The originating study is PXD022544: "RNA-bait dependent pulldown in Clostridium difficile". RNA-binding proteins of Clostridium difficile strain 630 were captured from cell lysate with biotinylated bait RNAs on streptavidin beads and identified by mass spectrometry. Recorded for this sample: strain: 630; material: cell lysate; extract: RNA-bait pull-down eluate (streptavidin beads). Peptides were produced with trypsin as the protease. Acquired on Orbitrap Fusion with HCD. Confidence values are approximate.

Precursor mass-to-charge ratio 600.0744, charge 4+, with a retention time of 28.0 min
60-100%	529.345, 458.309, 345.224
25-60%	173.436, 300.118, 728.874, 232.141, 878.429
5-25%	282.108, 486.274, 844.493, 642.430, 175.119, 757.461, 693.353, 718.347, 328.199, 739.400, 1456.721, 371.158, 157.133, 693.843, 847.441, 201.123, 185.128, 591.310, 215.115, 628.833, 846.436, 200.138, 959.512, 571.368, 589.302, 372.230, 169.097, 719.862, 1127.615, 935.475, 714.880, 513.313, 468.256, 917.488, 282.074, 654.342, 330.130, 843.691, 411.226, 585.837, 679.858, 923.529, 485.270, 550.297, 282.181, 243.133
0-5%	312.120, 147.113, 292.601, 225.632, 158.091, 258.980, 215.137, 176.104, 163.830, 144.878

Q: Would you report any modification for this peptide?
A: Yes, the peptide is modified: oxidation on M4.

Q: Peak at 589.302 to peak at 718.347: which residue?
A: Peak-to-peak difference 129.045; matches glutamate (E), residue mass 129.043.

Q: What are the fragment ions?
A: int. AI-CO (157.133), y1-NH3 (158.091), int. PA (169.097), y1 (175.119), int. AI (185.128), y2-NH3 (215.115), y2 (232.141), int. IE (243.133), int. PSD-H2O (282.108), int. PAI (282.181), int. PSD (300.118), int. EEA-H2O (312.120), y3-NH3 (328.199), int. EEA (330.130), y3 (345.224), int. APSD (371.158), int. PAIE (411.226), y4 (458.309), y5 (529.345), b5 (589.302), b11++ (628.833), y6 (642.430), b6-CH4SO (654.342), b12++ (693.353), b6 (718.347), b13-H2O++ (719.862), b13++ (728.874), y7 (757.461), y8 (844.493), b7 (846.436), b16++ (878.429), y9-H2O (923.529), b10 (1127.615)

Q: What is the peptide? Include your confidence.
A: VKDM(+15.99)VEKPAIEEAPSDIAILGR
Assignment confidence: 99%
Alternatives: none

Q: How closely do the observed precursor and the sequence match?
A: The error is +2.7 ppm, given a calculated m/z of 600.0728.

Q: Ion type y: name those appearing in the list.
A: y1, y2, y3, y4, y5, y6, y7 and y8.